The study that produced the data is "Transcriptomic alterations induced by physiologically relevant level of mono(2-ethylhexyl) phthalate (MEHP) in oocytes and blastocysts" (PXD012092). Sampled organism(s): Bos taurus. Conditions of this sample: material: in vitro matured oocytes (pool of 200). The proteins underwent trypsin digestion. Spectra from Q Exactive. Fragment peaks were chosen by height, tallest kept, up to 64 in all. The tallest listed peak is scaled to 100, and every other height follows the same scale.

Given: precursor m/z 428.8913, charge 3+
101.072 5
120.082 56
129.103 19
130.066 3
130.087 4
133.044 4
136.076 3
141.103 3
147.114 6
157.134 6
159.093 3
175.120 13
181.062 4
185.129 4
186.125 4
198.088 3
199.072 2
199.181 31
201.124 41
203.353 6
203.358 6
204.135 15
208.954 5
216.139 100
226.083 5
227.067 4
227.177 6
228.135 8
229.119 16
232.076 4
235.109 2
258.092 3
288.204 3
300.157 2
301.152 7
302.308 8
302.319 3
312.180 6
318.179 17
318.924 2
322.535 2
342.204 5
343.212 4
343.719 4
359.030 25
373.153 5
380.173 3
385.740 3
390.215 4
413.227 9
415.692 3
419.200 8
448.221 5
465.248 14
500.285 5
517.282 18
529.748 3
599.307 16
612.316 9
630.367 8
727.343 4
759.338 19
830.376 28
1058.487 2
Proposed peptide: LLDIAC(cam)WTHR
Match probability: 0.99
Modifications: carbamidomethylation on C6
Matched intensity: 24%
Observed mass: 1283.652 Da
Fragment assignments:
101.072 5 ?
120.082 56 ?
129.103 19 ?
130.066 3 ?
130.087 4 ?
133.044 4 imm. C(cam)
136.076 3 ?
141.103 3 ?
147.114 6 ?
157.134 6 ?
159.093 3 imm. W
175.120 13 y1
181.062 4 ?
185.129 4 ?
186.125 4 ?
198.088 3 ?
199.072 2 ?
199.181 31 a2
201.124 41 ?
203.353 6 ?
203.358 6 ?
204.135 15 ?
208.954 5 ?
216.139 100 ?
226.083 5 ?
227.067 4 ?
227.177 6 b2
228.135 8 ?
229.119 16 ?
232.076 4 ?
235.109 2 ?
258.092 3 ?
288.204 3 ?
300.157 2 y4^2+
301.152 7 ?
302.308 8 ?
302.319 3 ?
312.180 6 y2
318.179 17 ?
318.924 2 ?
322.535 2 ?
342.204 5 b3
343.212 4 ?
343.719 4 ?
359.030 25 ?
373.153 5 ?
380.173 3 y5^2+
385.740 3 ?
390.215 4 ?
413.227 9 y3
415.692 3 y6^2+
419.200 8 ?
448.221 5 ?
465.248 14 ?
500.285 5 ?
517.282 18 ?
529.748 3 y8^2+
599.307 16 y4
612.316 9 ?
630.367 8 ?
727.343 4 ?
759.338 19 y5
830.376 28 y6
1058.487 2 y8